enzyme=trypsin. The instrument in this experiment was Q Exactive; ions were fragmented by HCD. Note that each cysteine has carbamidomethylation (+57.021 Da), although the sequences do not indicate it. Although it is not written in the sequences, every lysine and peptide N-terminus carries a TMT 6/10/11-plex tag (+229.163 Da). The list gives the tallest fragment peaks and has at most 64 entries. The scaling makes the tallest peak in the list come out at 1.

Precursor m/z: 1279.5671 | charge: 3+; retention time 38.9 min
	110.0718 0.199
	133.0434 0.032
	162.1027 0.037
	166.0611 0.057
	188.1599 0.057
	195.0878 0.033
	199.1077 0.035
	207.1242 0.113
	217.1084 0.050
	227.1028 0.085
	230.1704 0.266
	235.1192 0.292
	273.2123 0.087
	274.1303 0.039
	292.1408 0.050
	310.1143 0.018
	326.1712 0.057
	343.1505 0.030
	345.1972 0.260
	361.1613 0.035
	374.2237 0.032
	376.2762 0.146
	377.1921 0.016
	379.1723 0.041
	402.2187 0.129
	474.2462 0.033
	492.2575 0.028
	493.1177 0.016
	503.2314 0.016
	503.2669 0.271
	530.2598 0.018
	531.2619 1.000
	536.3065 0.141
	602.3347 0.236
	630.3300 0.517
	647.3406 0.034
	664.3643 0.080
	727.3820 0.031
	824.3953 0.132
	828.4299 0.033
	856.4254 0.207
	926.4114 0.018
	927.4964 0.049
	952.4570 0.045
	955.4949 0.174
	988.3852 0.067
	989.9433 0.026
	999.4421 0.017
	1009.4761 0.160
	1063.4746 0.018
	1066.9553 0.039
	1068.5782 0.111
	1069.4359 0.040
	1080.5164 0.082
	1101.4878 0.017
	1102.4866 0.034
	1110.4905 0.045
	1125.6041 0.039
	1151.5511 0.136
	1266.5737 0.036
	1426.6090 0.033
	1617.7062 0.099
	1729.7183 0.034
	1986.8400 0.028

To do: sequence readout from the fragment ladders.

Precursor m/z 1279.5671, charge 3+, neutral mass 3835.679 Da.

Start at 19.018 (water plus a proton) and follow the y series from the C-terminus:
y1 376.2762: +357.2584 = K(+229.16)
y2 536.3065: +160.0303 = C(+57.02)
y3 664.3643: +128.0578 = Q
y4 824.3953: +160.0310 = C(+57.02)
y5 952.4570: +128.0617 = Q
y6 1009.4761: +57.0191 = G
y7 1080.5164: +71.0403 = A
y8 1151.5511: +71.0347 = A
y9 1266.5737: +115.0226 = D
y10 1426.6090: +160.0353 = C(+57.02)
End of the y ladder to MH+: 2410.08 = a gap (residues unknown)

b fragments, read from the N-terminus, starting with one proton (1.007):
b1 345.1972: +344.1899 = D with the terminal +229.16
b2 402.2187: +57.0215 = G
b3 531.2619: +129.0432 = a mass that would fit E
b4 630.3300: +99.0681 = V
b5 727.3820: +97.0520 = P
b6 856.4254: +129.0434 = E
b7 955.4949: +99.0695 = V
b8 1068.5782: +113.0833 = L/I
b9 1125.6041: +57.0259 = G
b? 1617.7062: +492.1021 = a gap (residues unknown)

Between the cleavages of b 1617.7062 and y 1426.6090, by the precursor mass: 793.38 = a gap (residues unknown)

Result: DG{129.0432}VPEVLG{492.1021}{793.38}CDAAGQCQCK, incomplete where a mass is shown. L stands for leucine or isoleucine, which have the same mass.

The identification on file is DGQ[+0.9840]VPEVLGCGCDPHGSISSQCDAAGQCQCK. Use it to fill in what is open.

129.0432 = Q[+0.9840] (calculated 129.043)
492.1021 = C[+57.0215]GC[+57.0215]D (calculated 492.110)
793.38 = PHGSISSQ (calculated 793.372)
Peptide mass: 3835.673 Da (calculated).

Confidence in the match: 0.99
Peak labels: y1 = 376.28, y2 = 536.31, y3 = 664.36, y4 = 824.40, y5 = 952.46, y6 = 1009.48, y7 = 1080.52, y8 = 1151.55, y9 = 1266.57, y10 = 1426.61, y18^2 = 1110.49, b1 = 345.20, b2 = 402.22, b3 = 531.26, b4 = 630.33, b5 = 727.38, b6 = 856.43, b7 = 955.49, b8 = 1068.58, b9 = 1125.60, b13 = 1617.71, b15^2 = 926.41, y3-NH3 = 647.34, y18-H2O^2 = 1101.49, a2 = 374.22, a3 = 503.27, a4 = 602.33, a6 = 828.43, a7 = 927.50, int. HG = 195.09, int. PE-CO = 199.11, int. PH-CO = 207.12, int. PE = 227.10, int. PH = 235.12, int. PHG = 292.14, int. Q[+0.9840]VP = 326.17, int. PHGS = 379.17, int. PHGSI = 492.26, int. CGCD = 493.12, imm H = 110.07, imm C(cam) = 133.04, intact tag = 230.17